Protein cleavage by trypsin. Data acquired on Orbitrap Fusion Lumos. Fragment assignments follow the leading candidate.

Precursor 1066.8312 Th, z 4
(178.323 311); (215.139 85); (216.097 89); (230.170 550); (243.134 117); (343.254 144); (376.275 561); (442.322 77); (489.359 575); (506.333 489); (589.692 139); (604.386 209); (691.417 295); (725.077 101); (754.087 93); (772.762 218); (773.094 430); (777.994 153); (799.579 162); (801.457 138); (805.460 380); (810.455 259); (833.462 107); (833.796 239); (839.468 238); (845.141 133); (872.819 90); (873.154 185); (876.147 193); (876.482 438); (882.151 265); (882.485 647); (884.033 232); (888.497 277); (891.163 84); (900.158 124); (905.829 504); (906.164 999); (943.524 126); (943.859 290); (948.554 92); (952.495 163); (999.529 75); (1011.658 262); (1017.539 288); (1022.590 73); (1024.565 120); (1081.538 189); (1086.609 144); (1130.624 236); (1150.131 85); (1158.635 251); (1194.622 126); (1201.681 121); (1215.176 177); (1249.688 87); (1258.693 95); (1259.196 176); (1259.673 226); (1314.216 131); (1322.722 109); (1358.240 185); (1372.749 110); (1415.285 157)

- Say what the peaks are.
  y1 +K[TMT6plex]: 376.275
y2 +L: 489.359
y3 +D: 604.386
y4 +S: 691.417
y5 +N: 805.460
y6 +M[Oxidation]: 952.495
y7 +E: 1081.538
y8 +L: 1194.622
b1 +[TMT6plex]-I: 343.254
b2 +V: 442.322
b3 +K[TMT6plex]: 799.579
b5 +PN[Deamidated]: 1011.658
b5 2+: 506.333
b8 2+ +GEK[TMT6plex]: 777.994
b10 2+ +PD: 884.033
b10 3+: 589.692
b11 2+ +E: 948.554
b13 2+ +FE: 1086.609
b15 2+ +SG: 1158.635
b15 3+: 772.762
b16 2+ +I: 1215.176
b16 3+: 810.455
b17 2+ +S: 1258.693
b17 3+: 839.468
b18 2+ +Q: 1322.722
b18 3+: 882.151
b19 2+ +A: 1358.240
b19 3+: 905.829
b20 3+ +L: 943.524
y6-CH4SO: 888.497
y7-CH4SO: 1017.539
y8-CH4SO: 1130.624
y9-CH4SO: 1259.673
y10-CH4SO: 1372.749
b15-NH3 2+: 1150.131
b17-H2O 2+: 1249.688
b18-NH3 2+: 1314.216
internal-LE-CO: 215.139
internal-SQ: 216.097
internal-LE: 243.134
intact tag: 230.170
b15 3+ isotope: 773.094
b18 3+ isotope: 882.485
b19 3+ isotope: 906.164
b20 3+ isotope: 943.859
b17 2+ isotope: 1259.196

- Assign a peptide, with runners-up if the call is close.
  [TMT6plex]-IVK[TMT6plex]PN[Deamidated]GEK[TMT6plex]PDEFESGISQALLELEM[Oxidation]NSDLK[TMT6plex]
Reliability: 0.98

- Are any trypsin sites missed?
  Missed cleavages: none.

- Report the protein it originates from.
  Small ribosomal subunit protein eS7 (Rps7, P62082), residues 8 to 37.

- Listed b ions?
  b1, b2, b3, b5, b8, b10, b11, b13, b15, b16, b17, b18, b19 and b20.